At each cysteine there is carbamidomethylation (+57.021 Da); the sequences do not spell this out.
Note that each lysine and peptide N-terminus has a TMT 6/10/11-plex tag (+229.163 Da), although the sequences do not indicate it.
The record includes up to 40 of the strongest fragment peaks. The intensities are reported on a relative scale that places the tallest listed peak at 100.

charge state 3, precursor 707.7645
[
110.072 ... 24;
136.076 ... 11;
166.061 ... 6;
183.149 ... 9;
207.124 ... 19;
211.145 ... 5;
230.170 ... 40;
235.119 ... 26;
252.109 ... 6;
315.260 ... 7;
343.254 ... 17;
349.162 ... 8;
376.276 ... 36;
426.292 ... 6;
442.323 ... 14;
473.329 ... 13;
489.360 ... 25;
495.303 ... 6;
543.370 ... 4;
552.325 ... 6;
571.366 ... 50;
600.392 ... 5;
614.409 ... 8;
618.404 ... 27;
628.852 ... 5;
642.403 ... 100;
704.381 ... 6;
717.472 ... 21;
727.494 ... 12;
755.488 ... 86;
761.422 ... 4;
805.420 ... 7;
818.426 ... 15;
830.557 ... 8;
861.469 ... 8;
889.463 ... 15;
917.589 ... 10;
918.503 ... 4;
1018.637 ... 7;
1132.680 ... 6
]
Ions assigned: y(1) (376.28) | y(2) (489.36) | y(3) (618.40) | y(4) (717.47) | y(5) (830.56) | y(6) (917.59) | y(7) (1018.64) | y(8) (1132.68) | b(1) (343.25) | b(2) (442.32) | b(3) (571.37) | b(4) (642.40) | b(5) (755.49) | b(7)++ (495.30) | b(8)++ (552.33) | y(3)-H2O (600.39) | a(1) (315.26) | a(3) (543.37) | a(4) (614.41) | a(5) (727.49) | int LP-CO (183.15) | int PH-CO (207.12) | int LP (211.15) | int PH (235.12) | int HN (252.11) | int PHN (349.16) | immonium H (110.07) | intact tag (230.17)
Leading candidate: LVEALPHNTSLVELK
Confidence: secure, 99%
Formula: C91[13C]8H167N21[15N]2O27
Calculated mass: 2120.2611 Da
Mass error: +5.0 ppm
Intensity explained: 85%
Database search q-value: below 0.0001
From protein: Tropomodulin-1 (Tmod1, P49813)
Order not fixed by the main ion series: P6-H7

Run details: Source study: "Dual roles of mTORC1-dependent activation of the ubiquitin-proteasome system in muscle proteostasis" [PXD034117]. The sample was taken from Mus musculus. The sample: material: skeletal muscle. Digestion of the proteins employed trypsin. Mass spectrometer used: Q Exactive HF.